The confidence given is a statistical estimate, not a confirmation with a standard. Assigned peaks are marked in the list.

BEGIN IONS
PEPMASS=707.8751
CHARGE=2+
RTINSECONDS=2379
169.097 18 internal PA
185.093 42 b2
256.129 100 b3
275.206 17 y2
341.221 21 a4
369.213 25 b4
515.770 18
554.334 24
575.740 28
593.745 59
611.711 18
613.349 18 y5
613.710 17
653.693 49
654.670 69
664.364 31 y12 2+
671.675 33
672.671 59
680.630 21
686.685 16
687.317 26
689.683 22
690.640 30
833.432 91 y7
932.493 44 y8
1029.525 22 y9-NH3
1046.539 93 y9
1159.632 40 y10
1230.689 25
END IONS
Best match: SPALNVGYNSHKK
Estimated confidence: high
PTMs: none
Molecular formula: C62H99N19O19
Mass error: -0.6 ppm
Backbone bonds with an ion: 8 of 12
Precursor neutral mass: 1413.736 Da

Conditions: The sample was prepared from Streptococcus pneumoniae D39. Recorded for this sample: strain: D39; material: cell lysate; medium: C+Y medium; time: exponential phase (OD600 0.2); extract: GFP-Trap pull-down. Digestion protease: trypsin. Instrument: Orbitrap Exploris 480.